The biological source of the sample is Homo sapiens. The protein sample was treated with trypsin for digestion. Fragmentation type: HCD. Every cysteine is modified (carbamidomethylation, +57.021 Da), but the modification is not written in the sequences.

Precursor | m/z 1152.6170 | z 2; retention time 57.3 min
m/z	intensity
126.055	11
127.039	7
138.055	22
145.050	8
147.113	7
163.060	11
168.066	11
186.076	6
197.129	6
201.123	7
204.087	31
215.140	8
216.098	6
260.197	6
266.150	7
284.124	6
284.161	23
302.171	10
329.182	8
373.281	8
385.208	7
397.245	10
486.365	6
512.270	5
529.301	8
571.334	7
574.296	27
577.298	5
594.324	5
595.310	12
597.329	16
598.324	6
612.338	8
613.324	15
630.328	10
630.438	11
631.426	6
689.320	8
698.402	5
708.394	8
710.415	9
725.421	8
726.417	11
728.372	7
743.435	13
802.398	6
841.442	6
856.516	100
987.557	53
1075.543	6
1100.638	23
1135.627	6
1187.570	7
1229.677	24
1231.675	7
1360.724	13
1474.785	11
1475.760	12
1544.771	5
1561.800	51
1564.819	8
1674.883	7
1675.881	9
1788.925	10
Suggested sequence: LTSLTNISNMEIMPEGSLLIK 99%
Molecular formula: C100H174N24O33S2; Calculated mass: 2303.2117 Da; Error: +3.4 ppm; From protein: Protein FAM187B (FAM187B, Q17R55); Residues: 63-83; Organism: Homo sapiens; Measured neutral mass: 2303.219 Da
Matched peaks: y8 = 856.516, y9 = 987.557, y14 = 1561.800, y11 = 1229.677, b3-H2O = 284.161, y10 = 1100.638, int. PEGSLL = 597.329, b6-NH3 = 613.324, y12 = 1360.724, b7 = 743.435, y16 = 1788.925, b3 = 302.171, b4-H2O = 397.245, y15 isotope = 1675.881, b6-H2O = 612.338, y3 = 373.281, int. LTN = 329.182, b7-H2O = 725.421, b2 = 215.140, y15 = 1674.883, b11-NH3 = 1187.570, int. SL = 201.123, y1 = 147.113, y2 = 260.197, int. TN = 216.098, y4 = 486.365, int. PEG = 284.124, b10 = 1075.543, b2-H2O = 197.129, y14-NH3 = 1544.771